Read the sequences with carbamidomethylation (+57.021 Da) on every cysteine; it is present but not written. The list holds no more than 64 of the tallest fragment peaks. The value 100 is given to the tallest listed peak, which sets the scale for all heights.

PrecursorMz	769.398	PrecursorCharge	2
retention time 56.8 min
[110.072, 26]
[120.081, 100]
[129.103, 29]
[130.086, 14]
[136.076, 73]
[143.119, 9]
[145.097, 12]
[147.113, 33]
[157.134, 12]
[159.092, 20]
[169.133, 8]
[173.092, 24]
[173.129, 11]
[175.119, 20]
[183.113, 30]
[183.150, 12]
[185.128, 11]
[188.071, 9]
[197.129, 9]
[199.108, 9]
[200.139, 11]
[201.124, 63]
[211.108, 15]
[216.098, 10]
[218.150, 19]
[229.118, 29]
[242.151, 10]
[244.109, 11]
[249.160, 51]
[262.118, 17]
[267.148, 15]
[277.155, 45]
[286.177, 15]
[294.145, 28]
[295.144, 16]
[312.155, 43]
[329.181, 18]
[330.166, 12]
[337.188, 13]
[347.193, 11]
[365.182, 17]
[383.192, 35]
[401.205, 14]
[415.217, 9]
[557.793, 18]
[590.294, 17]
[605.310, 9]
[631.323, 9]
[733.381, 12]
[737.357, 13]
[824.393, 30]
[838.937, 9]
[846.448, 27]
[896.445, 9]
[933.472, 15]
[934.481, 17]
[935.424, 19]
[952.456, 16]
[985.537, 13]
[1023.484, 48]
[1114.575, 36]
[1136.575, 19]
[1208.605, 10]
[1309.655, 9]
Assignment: EVTALAQSFGWEAK with an M+1 precursor (90%); alternatively LYFPNGIQLTEDK (5%)
PTMs: none
Theoretical neutral mass: 1535.7620 Da
Cleavages seen: 11 of 13
Measured neutral mass: 1536.781 Da (M+1 peak)
Residues whose order the peaks leave open: E1-V2, G10-W11
Peak assignments (first sequence): 120.081 is imm. F, 201.124 is a2, 1023.484 is y9, 312.155 is b3-H2O, 383.192 is b4-H2O, 147.113 is y1, 824.393 is y7, 229.118 is b2, 129.103 is y1-H2O, 173.092 is TA internal, 159.092 is imm. W, 218.150 is y2, 935.424 is y8-NH3, 1136.575 is y10, 329.181 is y3-H2O, 590.294 is y5, 952.456 is y8, 211.108 is b2-H2O, 286.177 is TAL internal, 401.205 is b4, 130.086 is y1-NH3, 737.357 is y6, 145.097 is TA-CO internal, 330.166 is b3, 157.134 is AL-CO internal, 347.193 is y3, 200.139 is y2-H2O, 185.128 is AL internal, 244.109 is GW internal, 216.098 is QS internal

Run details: The sample was digested using trypsin. Fragmentation was done with HCD.